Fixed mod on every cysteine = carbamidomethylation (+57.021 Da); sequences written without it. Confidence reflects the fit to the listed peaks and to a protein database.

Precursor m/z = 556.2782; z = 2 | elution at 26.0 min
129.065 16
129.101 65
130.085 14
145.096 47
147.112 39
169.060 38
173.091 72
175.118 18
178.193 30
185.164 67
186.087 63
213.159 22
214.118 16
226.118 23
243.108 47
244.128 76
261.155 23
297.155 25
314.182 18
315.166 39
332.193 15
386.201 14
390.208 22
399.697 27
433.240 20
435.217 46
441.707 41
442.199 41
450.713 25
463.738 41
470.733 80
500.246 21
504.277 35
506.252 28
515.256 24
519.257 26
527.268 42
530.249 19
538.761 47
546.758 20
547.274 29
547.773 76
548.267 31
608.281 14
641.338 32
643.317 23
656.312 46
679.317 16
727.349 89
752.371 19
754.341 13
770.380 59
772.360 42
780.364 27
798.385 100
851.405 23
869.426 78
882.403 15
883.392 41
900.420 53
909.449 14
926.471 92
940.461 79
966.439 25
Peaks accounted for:
y1: 147.112
y2: 261.155
y3: 332.193
y4: 433.240
y5: 504.277
y6: 641.338
y7: 770.380
y9: 926.471
y9^2: 463.738
b2: 186.087
b3: 243.108
b6: 608.281
b7: 679.317
b8: 780.364
b9: 851.405
y1-H2O: 129.101
y1-NH3: 130.085
y2-NH3: 244.128
y3-H2O: 314.182
y3-NH3: 315.166
y7-H2O: 752.371
y9-NH3: 909.449
y10-NH3^2: 519.257
b2-NH3: 169.060
precursor-H2O^2: 547.274
precursor-NH3^2: 547.773
Interpretation: GQGVEHATANK, 99%
PTMs: none
Chemical formula: C45H74N16O17
Error: +0.1 ppm
Explained intensity: 40%
Backbone bonds with an ion: 9 of 10
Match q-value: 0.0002
From protein: Thrombospondin-1 (THBS1, P07996)
Location: 631-641
Neutral mass: 1110.542 Da
Residues the ladder does not order: G1-Q2

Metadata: The sample was prepared from Homo sapiens. Experimental condition: material: hemodialysis membrane eluate; clinical group: end stage renal disease; treatment: hemodialysis; extract: chaotropic buffer elution; method: Orbitrap Fusion Lumos. The proteins underwent trypsin digestion. Fragmentation technique: HCD.